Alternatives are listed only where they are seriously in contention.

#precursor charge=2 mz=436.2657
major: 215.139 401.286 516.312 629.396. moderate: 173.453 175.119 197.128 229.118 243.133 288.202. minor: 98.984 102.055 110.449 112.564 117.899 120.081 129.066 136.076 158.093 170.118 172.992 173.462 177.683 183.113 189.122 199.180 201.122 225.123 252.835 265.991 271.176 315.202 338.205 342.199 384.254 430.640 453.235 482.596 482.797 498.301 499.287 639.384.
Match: EIIDLLR
Certainty: 98%
Also possible: nothing close
Precursor error: -0.7 ppm
Intensity explained: 82%
Bond coverage: 5 of 6
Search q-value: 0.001
Observed mass: 870.517 Da
Residues the ladder does not order: E1-I2
Fragment ions: 102.055 (a1), 158.093 (y1-NH3), 175.119 (y1), 201.122 (internal ID-CO), 215.139 (a2), 225.123 (b2-H2O), 229.118 (internal ID), 243.133 (b2), 271.176 (y2-NH3), 288.202 (y2), 315.202 (y5²⁺), 338.205 (b3-H2O), 342.199 (internal IID), 401.286 (y3), 453.235 (b4-H2O), 498.301 (y4-H2O), 499.287 (y4-NH3), 516.312 (y4), 629.396 (y5)

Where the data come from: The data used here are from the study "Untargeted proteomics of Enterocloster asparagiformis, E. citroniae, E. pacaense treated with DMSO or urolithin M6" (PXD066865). Sample details: material: cell lysate; treatment: vehicle (DMSO); time: 4 h. Proteins were proteolysed with trypsin. The instrument was Orbitrap Fusion.